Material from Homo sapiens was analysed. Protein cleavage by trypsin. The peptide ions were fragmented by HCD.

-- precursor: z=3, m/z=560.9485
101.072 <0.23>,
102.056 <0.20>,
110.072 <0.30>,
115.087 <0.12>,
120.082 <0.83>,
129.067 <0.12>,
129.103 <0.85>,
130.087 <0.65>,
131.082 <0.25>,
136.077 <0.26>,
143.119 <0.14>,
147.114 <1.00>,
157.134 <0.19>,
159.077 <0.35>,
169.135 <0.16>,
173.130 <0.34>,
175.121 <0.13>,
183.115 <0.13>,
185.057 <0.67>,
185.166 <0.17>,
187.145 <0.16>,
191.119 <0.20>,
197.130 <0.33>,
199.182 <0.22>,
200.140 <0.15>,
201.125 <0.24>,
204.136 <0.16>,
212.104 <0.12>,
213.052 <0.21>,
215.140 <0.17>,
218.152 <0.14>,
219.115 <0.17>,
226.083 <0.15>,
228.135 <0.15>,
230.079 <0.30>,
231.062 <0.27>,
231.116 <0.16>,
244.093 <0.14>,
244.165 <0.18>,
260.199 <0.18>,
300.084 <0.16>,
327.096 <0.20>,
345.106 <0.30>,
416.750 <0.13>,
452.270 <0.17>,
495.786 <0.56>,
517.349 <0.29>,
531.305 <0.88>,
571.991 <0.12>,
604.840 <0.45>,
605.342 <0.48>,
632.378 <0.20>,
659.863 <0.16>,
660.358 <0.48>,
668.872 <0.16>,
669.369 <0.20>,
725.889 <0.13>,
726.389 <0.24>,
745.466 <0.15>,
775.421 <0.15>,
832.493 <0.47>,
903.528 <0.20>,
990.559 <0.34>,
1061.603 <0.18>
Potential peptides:
#1 DNN(+0.98)QFASASLDRTIK | 70%
#2 DN(+0.98)NQFASASLDRTIK | 25%
The site of the modification is ambiguous.
Protein match: Coatomer subunit beta' (COPB2, P35606)
Residues: 154-168
Organism: Homo sapiens
Neutral mass: 1679.824 Da
Identified fragments for the leading candidate:
- 101.072: Q immonium
- 120.082: F immonium
- 129.103: y1-H2O
- 130.087: y1-NH3
- 131.082: internal AS-CO
- 147.114: y1
- 159.077: internal AS
- 173.130: internal SL-CO
- 183.115: internal SL-H2O
- 187.145: internal TI-CO
- 191.119: internal FA-CO
- 197.130: internal TI-H2O
- 201.125: internal SL
- 213.052: b2-NH3
- 215.140: internal TI
- 219.115: internal FA
- 230.079: b2
- 244.093: internal N(+0.98)Q
- 260.199: y2
- 327.096: b3-H2O
- 345.106: b3
- 416.750: y7^2
- 452.270: y8^2
- 495.786: y9^2
- 517.349: y4
- 531.305: y10^2
- 604.840: y11^2
- 605.342: y11^2 iso1
- 632.378: y5
- 659.863: y12-H2O^2
- 660.358: y12-NH3^2
- 668.872: y12^2
- 669.369: y12^2 iso1
- 726.389: y13^2
- 745.466: y6
- 832.493: y7
- 903.528: y8
- 990.559: y9
- 1061.603: y10